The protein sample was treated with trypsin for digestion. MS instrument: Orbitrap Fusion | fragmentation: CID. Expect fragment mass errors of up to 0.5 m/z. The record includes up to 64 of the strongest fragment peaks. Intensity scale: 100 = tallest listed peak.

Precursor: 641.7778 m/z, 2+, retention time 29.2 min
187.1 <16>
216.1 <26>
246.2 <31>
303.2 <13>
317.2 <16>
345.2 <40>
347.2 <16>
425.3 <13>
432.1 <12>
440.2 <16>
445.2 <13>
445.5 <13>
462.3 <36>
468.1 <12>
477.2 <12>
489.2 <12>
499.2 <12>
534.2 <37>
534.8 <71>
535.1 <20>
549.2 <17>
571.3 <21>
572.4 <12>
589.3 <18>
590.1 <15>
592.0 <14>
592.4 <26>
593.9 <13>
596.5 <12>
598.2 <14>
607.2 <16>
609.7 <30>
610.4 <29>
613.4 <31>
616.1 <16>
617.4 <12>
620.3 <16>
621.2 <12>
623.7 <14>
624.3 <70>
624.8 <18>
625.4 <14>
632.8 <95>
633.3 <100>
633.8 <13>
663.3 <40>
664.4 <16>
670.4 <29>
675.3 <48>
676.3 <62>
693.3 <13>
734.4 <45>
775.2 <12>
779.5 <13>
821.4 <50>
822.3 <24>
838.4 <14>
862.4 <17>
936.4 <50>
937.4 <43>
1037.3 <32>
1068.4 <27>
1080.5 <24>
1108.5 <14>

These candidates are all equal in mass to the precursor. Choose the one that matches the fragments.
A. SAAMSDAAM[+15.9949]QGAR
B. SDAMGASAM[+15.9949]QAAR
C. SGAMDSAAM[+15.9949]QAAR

Option C.

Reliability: 99%
Interpreted peaks: 216.1 (b3), 246.2 (y2), 317.2 (y3), 347.2 (b4), 445.2 (y4 or b5-NH3), 462.3 (b5), 534.2 (y10 2+), 549.2 (b6), 592.4 (y5), 598.2 (y12 2+), 620.3 (b7), 632.8 (parent-H2O 2+), 663.3 (y6), 664.4 (y6 iso1), 734.4 (y7), 821.4 (y8), 822.3 (y8 iso1), 838.4 (b9), 936.4 (y9), 1037.3 (b11), 1108.5 (b12)